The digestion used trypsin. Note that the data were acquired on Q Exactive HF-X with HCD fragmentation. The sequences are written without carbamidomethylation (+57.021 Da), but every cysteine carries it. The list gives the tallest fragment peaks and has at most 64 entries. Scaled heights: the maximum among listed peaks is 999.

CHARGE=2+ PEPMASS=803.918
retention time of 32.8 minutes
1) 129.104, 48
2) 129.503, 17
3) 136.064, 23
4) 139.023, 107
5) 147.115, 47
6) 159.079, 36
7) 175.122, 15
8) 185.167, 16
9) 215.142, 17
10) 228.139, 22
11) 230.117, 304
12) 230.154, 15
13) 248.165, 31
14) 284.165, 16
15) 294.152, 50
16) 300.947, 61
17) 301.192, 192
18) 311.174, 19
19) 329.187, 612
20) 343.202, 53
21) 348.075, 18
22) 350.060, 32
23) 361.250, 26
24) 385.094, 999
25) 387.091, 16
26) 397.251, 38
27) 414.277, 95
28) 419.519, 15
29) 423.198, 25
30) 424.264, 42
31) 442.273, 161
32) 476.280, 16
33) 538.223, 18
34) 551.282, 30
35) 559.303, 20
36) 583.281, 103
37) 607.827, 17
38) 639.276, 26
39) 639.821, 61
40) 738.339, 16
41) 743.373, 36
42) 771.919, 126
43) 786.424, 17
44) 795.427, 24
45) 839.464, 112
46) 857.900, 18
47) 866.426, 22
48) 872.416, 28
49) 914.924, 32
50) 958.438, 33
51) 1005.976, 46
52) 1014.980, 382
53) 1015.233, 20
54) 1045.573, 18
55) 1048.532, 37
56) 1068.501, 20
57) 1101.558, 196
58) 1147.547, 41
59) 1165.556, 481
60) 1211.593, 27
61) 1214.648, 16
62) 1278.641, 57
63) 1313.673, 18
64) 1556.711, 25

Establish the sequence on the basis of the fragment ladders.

Precursor record: m/z 803.918 | charge 2+ | neutral mass 1605.821 Da.

In the y series, reading runs from the C-terminus and begins at water plus a proton (19.018):
y1 147.115: +128.097 = K
y2 294.152: +147.037 = M(+15.99)
y3 423.198: +129.046 = E
y4 538.223: +115.025 = D
y5 639.276: +101.053 = T
y6 738.339: +99.063 = V
y7 866.426: +128.087 = K
y9 1068.501: +202.075 = tentatively A + M, or D + S, order unknown
y10 1165.556: +97.055 = P
y11 1278.641: +113.085 = L/I
Last y -> MH+ (whole peptide): 328.19 = a stretch that the mass alone does not identify

Reading the b ions from the N-terminus, with a proton (1.007) as the start:
b2 159.079: +158.072 = tentatively A + S, or G + T, order unknown
b3 230.117: +71.038 = A
b4 329.187: +99.070 = V
b5 442.273: +113.086 = L/I
b? 1313.673: +871.400 = a stretch that the mass alone does not identify
Interval from the last b ion to the full peptide (MH+ less H2O): 275.15 = tentatively F + K, or F + Q, or K + M(+15.99), order unknown

These singly charged ions give only part of the sequence: [158.072]AVLP[202.075]KVTDEM[+15.9949]K. Mass does not tell L from I, so L stands for either.

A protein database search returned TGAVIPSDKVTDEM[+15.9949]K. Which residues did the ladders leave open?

158.072 Da is TG, whose residues add up to 158.069.
202.075 Da is SD, whose residues add up to 202.059.
The whole peptide comes to 1605.792 Da, against 1605.821 measured.

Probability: 0.99
Interpreted peaks:
- y1, 147.115
- y2, 294.152
- y3, 423.198
- y4, 538.223
- y5, 639.276
- y6, 738.339
- y7, 866.426
- y9, 1068.501
- y10, 1165.556
- y10^2+, 583.281
- y11, 1278.641
- y11^2+, 639.821
- b2, 159.079
- b3, 230.117
- b4, 329.187
- b5, 442.273
- b13, 1313.673
- y1-H2O, 129.104
- y2-CH4SO, 230.154
- y10-CH4SO, 1101.558
- y10-H2O, 1147.547
- y10-CH4SO^2+, 551.282
- y11-CH4SO, 1214.648
- y11-CH4SO^2+, 607.827
- b4-H2O, 311.174
- b5-H2O, 424.264
- a4, 301.192
- a5, 414.277
- internal-GAV, 228.139
- internal-DKV, 343.202
- internal-VIPS, 397.251